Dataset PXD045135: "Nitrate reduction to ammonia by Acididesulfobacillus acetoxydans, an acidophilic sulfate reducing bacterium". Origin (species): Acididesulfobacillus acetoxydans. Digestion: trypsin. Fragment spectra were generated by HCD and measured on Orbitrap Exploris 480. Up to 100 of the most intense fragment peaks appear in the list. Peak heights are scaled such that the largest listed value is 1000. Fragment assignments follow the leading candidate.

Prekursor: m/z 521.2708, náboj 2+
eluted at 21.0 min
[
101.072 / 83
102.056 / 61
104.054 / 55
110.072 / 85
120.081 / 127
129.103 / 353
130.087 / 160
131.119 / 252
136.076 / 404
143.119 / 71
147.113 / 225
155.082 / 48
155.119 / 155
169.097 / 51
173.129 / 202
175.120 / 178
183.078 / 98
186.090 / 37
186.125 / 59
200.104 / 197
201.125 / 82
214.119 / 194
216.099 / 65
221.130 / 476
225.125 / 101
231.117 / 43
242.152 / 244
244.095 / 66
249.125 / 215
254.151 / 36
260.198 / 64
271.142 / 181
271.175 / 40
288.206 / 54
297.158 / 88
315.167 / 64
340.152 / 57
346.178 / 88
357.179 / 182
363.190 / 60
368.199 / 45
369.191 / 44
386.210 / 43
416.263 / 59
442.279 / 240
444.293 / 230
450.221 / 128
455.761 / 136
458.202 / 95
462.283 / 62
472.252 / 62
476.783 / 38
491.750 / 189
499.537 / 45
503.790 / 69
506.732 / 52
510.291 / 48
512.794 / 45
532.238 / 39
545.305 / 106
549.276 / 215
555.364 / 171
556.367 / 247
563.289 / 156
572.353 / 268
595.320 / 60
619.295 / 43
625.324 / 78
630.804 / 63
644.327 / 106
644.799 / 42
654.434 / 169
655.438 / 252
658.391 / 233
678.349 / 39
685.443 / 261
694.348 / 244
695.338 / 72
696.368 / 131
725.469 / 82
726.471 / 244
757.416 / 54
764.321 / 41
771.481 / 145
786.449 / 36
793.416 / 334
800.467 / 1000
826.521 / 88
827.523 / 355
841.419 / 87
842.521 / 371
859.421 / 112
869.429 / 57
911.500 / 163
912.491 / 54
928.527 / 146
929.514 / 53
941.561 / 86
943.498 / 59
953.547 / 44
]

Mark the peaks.
147.11 y1, 363.19 y3, 450.22 y4, 694.35 y6, 793.42 y7, 249.13 b2, 129.10 y1-18, 130.09 y1-17, 231.12 b2-18, 221.13 a2, 104.05 imm(M), 120.08 imm(F)

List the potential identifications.
TFVMISTDK - 98%
Further peaks fit a co-eluting peptide: VNTAVLPLGR (2+, m/z 520.32): 175.12 y1, 214.12 b2, 315.17 b3, 442.28 y4, 555.36 y5, 654.43 y6, 725.47 y7, 826.52 y8